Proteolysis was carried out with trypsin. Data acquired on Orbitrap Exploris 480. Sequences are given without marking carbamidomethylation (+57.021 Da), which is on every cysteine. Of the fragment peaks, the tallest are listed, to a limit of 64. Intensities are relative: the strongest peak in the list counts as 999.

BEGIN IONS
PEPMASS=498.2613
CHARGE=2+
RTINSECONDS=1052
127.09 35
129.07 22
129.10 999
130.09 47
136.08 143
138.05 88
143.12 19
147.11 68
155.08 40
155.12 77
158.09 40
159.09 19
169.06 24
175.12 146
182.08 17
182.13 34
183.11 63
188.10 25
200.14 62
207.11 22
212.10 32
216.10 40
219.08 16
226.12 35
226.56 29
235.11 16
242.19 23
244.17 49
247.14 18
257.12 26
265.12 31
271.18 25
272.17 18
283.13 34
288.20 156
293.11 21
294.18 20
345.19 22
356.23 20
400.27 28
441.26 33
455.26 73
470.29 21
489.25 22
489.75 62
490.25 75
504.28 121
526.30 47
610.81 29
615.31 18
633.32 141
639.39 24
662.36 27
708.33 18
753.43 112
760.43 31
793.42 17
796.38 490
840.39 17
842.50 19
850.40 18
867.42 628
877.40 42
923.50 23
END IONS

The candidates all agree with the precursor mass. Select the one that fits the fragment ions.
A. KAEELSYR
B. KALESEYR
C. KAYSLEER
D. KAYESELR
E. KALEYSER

Option: D; peptide: KAYESELR.

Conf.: 0.99
Ion assignments:
imm. Y: 136.08
y1-NH3: 158.09
y1: 175.12
b2-H2O: 182.13
b2-NH3: 183.11
b2: 200.14
internal-AY-CO: 207.11
internal-AY: 235.11
internal-YE-CO: 265.12
y2-NH3: 271.18
y2: 288.20
internal-YE: 293.11
precursor-H2O^2: 489.25
precursor-NH3^2: 489.75
precursor-NH3^2 iso1: 490.25
y4: 504.28
y5-H2O: 615.31
y5: 633.32
b6: 708.33
y6: 796.38
y7-NH3: 850.40
y7: 867.42